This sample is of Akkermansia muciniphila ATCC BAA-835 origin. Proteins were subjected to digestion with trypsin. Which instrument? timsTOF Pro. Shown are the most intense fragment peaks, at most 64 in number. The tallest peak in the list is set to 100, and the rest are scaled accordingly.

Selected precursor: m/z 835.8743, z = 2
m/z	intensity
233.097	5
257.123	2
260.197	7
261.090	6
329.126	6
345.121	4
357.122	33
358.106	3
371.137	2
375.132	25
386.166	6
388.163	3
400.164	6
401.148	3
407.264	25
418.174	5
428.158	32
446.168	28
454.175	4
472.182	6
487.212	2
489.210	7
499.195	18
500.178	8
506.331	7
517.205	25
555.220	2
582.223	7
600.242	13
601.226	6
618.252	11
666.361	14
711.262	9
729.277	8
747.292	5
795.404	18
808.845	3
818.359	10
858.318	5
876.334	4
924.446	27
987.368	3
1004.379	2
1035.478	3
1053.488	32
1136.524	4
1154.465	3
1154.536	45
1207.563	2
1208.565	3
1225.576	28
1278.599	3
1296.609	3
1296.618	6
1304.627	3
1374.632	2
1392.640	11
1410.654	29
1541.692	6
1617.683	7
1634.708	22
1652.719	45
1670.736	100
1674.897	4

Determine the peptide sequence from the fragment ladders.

The precursor at m/z 835.8743, charge 2+, has a neutral mass of 1669.734 Da.

Start at 19.018 (water plus a proton) and follow the y series from the C-terminus:
y2 260.197: +241.179 = a gap that may be K + L/I (this step gives no order)
y3 407.264: +147.067 = F
y4 506.331: +99.067 = V
y5 666.361: +160.030 = C(+57.02)
y6 795.404: +129.043 = E
y7 924.446: +129.042 = E
y8 1053.488: +129.042 = E
y9 1154.536: +101.048 = T
y10 1225.576: +71.040 = A
y11 1296.618: +71.042 = A
y12 1410.654: +114.036 = N
y13 1541.692: +131.038 = M
From: last y ion; to: whole peptide (MH+); difference: 129.05 = E

In the b series, reading runs from the N-terminus and begins at a proton (1.007):
b2 261.090: +260.083 = a gap that may be E + M (this step gives no order)
b3 375.132: +114.042 = N
b4 446.168: +71.036 = A
b5 517.205: +71.037 = A
b6 618.252: +101.047 = T
b7 747.292: +129.040 = E
b8 876.334: +129.042 = E

These singly charged ions give only part of the sequence: EMNAATEEEC(cam)VF[241.179 Da].

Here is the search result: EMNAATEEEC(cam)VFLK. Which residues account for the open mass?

241.179: LK, 241.179 by calculation
The peptide's calculated mass is 1669.733 Da.

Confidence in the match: confident, 99%
Fragment ions: a2 (233.097); int NAA (257.123); y2 (260.197); b2 (261.090); b3-H2O (357.122); b3-NH3 (358.106); b3 (375.132); int MNAA (388.163); y3 (407.264); a4 (418.174); b4-H2O (428.158); b4 (446.168); a5 (489.210); b5-H2O (499.195); b5-NH3 (500.178); y4 (506.331); b5 (517.205); b6-H2O (600.242); b6-NH3 (601.226); b6 (618.252); y5 (666.361); b7-H2O (729.277); b7 (747.292); y6 (795.404); b8-H2O (858.318); b8 (876.334); y7 (924.446); b9-H2O (987.368); y8-H2O (1035.478); y8 (1053.488); y9-H2O (1136.524); y9 (1154.536); y10-H2O (1207.563); y10-H2O isotope (1208.565); y10 (1225.576); y11-H2O (1278.599); y11 (1296.618); y12-H2O (1392.640); y12 (1410.654); y13 (1541.692); p (1670.736)